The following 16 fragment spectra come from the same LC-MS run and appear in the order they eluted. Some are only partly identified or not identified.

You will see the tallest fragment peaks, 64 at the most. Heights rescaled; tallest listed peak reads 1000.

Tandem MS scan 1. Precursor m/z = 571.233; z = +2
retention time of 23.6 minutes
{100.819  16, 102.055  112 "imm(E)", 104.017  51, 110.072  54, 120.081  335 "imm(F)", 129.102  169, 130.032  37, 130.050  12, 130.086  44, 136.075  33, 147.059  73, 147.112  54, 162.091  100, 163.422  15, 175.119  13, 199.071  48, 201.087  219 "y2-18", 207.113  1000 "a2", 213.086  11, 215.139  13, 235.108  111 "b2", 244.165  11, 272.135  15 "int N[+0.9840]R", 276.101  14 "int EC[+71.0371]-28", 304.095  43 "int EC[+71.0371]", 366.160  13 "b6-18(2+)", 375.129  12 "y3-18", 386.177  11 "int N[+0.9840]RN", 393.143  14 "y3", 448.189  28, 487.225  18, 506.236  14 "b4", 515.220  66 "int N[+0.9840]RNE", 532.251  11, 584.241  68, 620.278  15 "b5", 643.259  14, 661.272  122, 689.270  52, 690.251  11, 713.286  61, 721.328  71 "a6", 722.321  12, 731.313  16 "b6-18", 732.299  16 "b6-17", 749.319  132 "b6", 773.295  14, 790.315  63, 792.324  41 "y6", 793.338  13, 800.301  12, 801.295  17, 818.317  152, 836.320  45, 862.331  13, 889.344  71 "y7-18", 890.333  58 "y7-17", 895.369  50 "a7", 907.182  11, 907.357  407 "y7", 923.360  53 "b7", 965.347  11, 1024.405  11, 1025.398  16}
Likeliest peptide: SFN[+0.9840]RNEC[+71.0371]EA
Confidence: 85%

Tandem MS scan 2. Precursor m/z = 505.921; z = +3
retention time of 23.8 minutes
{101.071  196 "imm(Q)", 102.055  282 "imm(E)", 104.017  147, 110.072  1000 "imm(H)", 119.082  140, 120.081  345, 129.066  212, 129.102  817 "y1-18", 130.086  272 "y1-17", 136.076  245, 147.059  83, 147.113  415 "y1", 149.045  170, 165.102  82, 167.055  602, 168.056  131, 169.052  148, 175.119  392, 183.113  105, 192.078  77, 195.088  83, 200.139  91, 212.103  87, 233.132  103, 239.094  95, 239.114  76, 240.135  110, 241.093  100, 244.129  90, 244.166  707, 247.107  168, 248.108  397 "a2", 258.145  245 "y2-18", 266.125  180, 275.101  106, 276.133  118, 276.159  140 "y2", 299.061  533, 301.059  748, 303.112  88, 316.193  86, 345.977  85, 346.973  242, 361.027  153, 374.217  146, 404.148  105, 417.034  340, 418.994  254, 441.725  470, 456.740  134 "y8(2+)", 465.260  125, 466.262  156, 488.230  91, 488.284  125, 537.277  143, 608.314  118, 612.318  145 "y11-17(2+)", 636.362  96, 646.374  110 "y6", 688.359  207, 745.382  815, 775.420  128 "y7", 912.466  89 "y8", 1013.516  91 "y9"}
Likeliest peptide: TC[+71.0371]QVTHEGTIVEK
Confidence: 90%

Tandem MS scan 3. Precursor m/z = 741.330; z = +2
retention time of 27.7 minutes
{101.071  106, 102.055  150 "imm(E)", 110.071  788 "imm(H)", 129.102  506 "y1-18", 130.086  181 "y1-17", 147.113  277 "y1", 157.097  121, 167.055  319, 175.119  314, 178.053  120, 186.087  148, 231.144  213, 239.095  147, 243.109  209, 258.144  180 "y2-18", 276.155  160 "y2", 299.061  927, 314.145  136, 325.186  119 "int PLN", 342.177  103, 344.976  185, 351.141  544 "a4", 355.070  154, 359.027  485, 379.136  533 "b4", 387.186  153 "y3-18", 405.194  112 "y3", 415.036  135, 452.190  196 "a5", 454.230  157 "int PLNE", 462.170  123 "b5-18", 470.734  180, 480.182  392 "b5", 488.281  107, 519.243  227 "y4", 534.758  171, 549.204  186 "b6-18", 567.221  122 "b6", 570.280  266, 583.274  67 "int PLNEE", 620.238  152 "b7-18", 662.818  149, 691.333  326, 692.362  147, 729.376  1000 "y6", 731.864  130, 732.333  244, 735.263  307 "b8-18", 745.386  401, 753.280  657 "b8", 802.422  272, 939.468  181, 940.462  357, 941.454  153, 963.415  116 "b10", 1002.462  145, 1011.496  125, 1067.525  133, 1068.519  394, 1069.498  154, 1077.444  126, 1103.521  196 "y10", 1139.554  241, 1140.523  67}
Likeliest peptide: SN(-nh3)GHTSADPLNEEK
Confidence: 70%

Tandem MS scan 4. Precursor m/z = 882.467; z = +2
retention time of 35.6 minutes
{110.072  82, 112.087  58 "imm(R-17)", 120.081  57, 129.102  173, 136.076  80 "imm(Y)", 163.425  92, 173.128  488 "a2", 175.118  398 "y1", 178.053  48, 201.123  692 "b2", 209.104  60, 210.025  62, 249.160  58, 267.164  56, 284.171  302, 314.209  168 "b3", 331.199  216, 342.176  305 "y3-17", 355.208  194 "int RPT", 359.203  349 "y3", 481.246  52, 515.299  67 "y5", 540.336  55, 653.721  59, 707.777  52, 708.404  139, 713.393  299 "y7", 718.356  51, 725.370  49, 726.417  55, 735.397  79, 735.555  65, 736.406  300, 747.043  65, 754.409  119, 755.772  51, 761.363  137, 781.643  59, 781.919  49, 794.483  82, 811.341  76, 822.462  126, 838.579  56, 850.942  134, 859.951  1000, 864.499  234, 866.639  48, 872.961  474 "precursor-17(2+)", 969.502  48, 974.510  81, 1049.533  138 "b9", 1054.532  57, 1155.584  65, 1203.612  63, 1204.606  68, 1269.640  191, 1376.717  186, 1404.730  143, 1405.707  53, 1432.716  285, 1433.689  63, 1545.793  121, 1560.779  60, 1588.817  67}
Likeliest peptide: TVIYNTNSRPTGVPSR selected as M+2
Confidence: 45%
Alternatives: TVIYNTN(deam)SRPTGVPSR selected as M+1 [25%]
The 1 Da shift has two readings: isotope or deamidation.

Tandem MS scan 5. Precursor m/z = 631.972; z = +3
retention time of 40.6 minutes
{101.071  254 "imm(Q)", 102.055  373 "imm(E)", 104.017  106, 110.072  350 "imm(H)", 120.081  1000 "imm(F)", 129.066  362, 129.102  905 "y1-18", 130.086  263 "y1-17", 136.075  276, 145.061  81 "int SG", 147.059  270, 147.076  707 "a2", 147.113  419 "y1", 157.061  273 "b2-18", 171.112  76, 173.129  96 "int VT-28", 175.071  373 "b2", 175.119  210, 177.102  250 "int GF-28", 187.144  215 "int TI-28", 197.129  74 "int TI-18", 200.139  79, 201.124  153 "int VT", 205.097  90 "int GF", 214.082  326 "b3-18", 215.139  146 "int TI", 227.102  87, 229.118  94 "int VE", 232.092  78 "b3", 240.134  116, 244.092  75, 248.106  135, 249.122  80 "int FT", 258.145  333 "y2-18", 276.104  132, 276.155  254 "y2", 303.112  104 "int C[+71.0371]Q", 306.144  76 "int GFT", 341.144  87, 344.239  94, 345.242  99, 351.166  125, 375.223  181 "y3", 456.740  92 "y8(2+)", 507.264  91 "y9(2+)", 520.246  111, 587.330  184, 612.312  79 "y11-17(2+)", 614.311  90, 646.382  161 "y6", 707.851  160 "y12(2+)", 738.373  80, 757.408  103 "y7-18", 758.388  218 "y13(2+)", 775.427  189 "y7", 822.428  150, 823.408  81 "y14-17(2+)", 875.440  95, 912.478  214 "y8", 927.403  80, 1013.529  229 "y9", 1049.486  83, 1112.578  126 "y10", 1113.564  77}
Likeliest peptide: SSGFTC[+71.0371]QVTHEGTIVEK
Confidence: 90%

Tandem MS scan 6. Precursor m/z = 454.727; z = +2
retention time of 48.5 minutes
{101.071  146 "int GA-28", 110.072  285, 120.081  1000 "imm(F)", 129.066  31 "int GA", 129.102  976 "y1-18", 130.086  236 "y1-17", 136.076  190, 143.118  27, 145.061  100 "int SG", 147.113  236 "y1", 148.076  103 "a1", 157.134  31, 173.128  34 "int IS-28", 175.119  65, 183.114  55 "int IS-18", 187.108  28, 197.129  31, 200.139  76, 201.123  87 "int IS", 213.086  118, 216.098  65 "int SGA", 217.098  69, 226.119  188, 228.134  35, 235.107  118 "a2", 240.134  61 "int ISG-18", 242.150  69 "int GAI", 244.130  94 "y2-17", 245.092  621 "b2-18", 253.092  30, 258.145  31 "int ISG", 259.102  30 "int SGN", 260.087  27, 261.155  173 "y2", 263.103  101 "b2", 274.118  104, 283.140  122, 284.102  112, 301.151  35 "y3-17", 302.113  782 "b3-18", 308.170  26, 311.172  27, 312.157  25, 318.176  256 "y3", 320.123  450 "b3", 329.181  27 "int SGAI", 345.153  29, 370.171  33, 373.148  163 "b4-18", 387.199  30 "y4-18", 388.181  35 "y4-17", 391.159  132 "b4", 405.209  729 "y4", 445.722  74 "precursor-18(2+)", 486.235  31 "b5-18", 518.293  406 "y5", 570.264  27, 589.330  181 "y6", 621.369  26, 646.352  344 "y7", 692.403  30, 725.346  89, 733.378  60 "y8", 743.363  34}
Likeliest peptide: (fo)-FSGAISGNK
Confidence: 90%

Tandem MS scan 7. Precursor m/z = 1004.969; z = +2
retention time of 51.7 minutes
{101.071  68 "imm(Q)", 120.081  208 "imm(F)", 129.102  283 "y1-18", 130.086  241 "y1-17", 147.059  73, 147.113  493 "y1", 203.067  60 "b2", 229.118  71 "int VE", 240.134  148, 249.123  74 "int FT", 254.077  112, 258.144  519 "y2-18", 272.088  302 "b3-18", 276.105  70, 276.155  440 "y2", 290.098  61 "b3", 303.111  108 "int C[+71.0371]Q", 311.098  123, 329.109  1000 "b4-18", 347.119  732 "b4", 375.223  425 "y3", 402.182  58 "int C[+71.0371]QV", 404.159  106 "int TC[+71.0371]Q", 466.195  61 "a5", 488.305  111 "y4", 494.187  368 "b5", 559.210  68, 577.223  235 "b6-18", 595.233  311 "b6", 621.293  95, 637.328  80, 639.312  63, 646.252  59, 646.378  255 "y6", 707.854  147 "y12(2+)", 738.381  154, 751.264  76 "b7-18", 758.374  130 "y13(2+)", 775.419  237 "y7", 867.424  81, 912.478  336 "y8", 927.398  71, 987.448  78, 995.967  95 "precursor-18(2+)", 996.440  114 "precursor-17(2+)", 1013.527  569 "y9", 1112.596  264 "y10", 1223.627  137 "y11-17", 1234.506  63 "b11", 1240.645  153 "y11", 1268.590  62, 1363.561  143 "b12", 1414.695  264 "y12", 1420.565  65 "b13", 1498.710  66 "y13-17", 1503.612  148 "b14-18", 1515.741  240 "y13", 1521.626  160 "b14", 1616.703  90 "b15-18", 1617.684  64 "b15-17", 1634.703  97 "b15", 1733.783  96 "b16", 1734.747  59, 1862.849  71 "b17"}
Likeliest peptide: [+27.9949]-SSSGFTC[+71.0371]QVTHEGTIVEK
Confidence: 35%

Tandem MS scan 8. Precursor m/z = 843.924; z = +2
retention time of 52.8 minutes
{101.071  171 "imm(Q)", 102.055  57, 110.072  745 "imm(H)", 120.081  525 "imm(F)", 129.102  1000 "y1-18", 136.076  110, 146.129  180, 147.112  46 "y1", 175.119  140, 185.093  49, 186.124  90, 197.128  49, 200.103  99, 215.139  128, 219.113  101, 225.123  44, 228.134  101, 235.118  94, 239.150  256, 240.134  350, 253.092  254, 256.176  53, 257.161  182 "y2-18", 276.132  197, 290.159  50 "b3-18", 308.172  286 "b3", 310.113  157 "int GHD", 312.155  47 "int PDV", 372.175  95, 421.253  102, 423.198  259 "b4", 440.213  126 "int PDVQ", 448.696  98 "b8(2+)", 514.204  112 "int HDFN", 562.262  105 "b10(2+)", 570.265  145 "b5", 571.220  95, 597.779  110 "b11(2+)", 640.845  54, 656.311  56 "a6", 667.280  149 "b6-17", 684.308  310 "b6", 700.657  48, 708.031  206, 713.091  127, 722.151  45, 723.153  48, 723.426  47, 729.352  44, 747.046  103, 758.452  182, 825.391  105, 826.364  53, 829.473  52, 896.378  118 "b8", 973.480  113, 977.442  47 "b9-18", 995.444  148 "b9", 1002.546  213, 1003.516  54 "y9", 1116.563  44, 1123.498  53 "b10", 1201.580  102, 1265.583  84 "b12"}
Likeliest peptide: LGHDFNPDVQAAFQK
Confidence: 90%

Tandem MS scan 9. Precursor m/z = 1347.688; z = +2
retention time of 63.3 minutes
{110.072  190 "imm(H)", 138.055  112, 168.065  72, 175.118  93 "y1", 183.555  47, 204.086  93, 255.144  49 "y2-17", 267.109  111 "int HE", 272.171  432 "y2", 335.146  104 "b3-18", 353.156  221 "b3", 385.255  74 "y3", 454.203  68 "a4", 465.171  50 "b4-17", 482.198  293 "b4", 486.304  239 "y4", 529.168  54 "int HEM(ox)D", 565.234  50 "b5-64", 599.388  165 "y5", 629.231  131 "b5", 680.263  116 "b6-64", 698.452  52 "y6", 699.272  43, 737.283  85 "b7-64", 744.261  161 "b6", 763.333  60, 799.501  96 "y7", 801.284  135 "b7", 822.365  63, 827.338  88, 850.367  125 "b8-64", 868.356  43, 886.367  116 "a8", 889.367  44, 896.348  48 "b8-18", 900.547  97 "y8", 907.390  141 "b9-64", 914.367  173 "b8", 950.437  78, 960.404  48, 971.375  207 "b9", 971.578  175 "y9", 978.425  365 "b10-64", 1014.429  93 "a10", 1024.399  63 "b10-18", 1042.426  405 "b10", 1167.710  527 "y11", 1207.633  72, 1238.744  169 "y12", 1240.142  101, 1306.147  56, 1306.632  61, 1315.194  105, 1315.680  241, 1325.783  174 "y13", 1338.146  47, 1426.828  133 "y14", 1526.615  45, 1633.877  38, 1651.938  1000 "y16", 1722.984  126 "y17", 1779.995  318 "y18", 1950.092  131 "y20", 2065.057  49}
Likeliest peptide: SQHEM(ox)DGLGAPQTSAPVATTVITIPR selected as M+1
Confidence: 99%

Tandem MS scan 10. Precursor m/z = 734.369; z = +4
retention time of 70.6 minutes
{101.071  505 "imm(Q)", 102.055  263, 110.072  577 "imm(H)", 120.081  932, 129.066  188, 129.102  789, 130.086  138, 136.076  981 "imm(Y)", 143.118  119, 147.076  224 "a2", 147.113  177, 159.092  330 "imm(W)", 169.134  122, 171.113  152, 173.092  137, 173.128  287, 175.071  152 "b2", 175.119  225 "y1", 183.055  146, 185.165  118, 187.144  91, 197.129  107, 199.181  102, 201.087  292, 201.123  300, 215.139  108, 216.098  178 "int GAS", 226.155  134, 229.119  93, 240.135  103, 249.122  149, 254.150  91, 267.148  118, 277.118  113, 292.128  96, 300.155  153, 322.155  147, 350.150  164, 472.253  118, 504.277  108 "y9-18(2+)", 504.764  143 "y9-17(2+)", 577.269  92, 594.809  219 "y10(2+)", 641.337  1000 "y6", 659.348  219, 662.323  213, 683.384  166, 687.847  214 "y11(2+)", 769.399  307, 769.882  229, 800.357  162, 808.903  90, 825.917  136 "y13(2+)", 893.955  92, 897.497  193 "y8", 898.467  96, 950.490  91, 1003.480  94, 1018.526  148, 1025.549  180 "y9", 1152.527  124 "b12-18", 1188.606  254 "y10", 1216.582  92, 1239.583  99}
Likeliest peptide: SSQSLLHSDGASLLYWYQQKPGQSPR selected as M+1
Confidence: 90%

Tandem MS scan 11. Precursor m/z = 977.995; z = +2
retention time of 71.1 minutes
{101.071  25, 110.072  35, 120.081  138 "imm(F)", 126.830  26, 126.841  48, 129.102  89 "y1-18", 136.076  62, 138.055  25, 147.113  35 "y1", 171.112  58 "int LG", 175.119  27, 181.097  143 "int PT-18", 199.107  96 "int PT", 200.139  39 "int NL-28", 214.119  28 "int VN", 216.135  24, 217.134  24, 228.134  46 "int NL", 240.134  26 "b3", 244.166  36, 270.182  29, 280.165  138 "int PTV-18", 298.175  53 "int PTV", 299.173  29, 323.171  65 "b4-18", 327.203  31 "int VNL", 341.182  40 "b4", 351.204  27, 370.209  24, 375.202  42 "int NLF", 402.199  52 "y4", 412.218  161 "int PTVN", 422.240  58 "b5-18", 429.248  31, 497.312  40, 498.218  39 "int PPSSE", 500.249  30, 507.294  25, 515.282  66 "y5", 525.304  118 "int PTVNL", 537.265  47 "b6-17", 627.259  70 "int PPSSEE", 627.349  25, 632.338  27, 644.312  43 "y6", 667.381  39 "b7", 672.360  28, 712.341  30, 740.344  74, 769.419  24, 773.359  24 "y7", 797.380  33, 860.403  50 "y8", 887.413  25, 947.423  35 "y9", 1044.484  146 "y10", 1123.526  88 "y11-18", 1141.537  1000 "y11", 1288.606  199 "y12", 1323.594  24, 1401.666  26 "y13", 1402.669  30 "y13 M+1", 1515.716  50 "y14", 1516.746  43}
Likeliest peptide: AAPTVNLFPPSSEELGTN(-nh3)K
Confidence: 70%

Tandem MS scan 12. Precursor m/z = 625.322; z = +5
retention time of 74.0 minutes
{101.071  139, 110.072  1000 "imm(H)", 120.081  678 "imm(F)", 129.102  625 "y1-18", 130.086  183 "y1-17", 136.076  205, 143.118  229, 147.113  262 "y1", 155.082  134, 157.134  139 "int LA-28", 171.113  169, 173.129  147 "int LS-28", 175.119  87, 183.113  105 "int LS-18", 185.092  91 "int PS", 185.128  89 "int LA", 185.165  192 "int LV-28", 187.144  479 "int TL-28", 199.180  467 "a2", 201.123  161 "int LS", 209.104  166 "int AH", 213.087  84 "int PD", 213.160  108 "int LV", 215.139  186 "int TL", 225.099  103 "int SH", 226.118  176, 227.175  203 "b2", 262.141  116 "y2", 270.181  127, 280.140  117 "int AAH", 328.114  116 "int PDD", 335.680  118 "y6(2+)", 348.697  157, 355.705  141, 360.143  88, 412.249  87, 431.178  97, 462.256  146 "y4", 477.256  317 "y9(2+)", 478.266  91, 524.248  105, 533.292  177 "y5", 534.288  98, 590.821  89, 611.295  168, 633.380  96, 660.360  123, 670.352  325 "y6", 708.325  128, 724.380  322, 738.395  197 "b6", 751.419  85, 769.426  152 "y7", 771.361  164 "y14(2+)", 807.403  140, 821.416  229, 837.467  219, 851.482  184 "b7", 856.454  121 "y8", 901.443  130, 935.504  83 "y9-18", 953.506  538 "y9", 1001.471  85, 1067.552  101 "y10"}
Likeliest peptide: LLSHC[+71.0371]LLVTLAAHHPDDFNPSVHASLDK selected as M+1
Confidence: 90%

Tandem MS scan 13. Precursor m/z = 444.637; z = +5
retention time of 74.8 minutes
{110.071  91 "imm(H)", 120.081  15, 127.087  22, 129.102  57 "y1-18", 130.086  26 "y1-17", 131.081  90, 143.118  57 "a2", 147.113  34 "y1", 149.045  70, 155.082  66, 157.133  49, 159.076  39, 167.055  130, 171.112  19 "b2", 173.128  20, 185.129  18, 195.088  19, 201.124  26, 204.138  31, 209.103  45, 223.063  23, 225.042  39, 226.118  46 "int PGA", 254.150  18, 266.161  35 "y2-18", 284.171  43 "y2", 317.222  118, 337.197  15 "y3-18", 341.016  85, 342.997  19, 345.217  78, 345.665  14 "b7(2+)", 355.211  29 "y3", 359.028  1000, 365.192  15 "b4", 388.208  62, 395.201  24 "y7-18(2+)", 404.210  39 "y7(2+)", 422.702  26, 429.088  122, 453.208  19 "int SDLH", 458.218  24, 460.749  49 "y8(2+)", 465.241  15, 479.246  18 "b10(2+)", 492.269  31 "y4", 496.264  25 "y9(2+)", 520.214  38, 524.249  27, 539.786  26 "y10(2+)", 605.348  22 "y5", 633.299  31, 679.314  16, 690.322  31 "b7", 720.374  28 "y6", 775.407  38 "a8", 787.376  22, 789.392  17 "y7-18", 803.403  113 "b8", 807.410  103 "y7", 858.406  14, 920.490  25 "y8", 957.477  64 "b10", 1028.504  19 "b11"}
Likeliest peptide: AVGHLD(-h2o)DLPGALSALSDLHAHK
Confidence: 45%
Alternatives: AVGHLDD(-h2o)LPGALSALSDLHAHK [45%]
Positional isomers that this scan does not fully resolve.

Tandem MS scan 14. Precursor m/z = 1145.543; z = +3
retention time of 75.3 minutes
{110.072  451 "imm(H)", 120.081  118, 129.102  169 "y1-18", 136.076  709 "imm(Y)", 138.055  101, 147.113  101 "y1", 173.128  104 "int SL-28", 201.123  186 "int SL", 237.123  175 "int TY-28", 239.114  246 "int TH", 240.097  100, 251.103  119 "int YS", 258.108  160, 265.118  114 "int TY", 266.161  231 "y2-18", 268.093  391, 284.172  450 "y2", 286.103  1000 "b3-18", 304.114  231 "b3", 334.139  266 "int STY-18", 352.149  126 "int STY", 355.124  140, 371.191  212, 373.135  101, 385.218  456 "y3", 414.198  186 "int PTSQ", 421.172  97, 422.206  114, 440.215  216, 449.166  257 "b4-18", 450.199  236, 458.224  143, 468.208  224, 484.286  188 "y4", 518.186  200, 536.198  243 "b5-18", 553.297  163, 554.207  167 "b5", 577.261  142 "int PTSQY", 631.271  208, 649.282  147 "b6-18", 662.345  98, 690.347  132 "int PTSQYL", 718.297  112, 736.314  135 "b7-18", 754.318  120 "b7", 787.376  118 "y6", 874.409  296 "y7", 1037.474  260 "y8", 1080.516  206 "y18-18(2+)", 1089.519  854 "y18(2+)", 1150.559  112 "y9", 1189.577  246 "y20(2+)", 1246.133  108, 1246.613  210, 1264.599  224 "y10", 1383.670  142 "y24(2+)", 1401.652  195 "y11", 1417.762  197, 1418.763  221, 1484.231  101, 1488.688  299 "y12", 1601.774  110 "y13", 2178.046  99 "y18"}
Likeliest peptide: DSTYSLSSTLSLPTSQYLSHNLYSC[+71.0371]EVTHK selected as M+2
Confidence: 90%

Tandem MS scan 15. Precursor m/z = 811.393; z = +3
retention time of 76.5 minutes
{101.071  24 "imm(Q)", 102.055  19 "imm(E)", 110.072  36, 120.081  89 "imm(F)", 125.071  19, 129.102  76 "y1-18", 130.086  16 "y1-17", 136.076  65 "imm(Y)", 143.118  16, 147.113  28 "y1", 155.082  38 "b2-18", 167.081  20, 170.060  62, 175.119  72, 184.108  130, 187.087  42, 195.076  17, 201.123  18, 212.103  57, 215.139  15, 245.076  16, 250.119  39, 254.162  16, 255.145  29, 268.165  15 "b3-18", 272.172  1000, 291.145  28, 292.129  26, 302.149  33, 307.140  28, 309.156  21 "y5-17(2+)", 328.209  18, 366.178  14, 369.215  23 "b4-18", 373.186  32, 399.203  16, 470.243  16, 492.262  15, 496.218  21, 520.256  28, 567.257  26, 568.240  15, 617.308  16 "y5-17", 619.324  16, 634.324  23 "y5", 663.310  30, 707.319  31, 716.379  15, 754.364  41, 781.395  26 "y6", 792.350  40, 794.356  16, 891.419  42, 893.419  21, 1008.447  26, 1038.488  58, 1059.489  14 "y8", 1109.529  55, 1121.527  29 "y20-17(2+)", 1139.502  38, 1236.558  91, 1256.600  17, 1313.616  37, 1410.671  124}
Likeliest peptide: ATLTITGAQAEDEADYFC[+71.0371]ALEK selected as M+1
Confidence: 60%

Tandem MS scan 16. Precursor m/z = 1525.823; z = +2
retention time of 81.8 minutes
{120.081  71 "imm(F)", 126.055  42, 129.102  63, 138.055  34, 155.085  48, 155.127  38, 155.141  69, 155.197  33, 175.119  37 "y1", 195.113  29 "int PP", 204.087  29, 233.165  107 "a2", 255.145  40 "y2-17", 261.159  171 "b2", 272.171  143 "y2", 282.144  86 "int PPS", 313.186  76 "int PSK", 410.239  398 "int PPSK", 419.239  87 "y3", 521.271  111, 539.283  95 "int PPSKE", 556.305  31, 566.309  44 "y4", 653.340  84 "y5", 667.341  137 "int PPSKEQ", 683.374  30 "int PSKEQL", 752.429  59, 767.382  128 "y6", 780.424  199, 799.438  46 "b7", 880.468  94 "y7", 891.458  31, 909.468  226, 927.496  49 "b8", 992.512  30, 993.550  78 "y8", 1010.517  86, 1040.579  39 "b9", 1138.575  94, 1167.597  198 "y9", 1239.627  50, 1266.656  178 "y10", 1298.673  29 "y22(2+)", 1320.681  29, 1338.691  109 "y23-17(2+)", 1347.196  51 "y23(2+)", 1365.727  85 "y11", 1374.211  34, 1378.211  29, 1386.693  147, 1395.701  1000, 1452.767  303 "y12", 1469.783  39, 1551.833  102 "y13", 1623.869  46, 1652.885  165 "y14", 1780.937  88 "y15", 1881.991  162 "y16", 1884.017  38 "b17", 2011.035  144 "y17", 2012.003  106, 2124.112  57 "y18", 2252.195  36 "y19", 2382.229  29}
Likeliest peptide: IFPPSKEQLETQTVSVVC[+71.0371]LLNSFFPR
Confidence: 90%

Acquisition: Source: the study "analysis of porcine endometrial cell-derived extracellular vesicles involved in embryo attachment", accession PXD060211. Sample: Sus scrofa domesticus. Conditions of this sample: strain: primary endometrial cells; material: extracellular vesicles from cell culture medium; medium: DMEM without fetal bovine serum. Digestion was done with trypsin. Spectrometer: Q Exactive.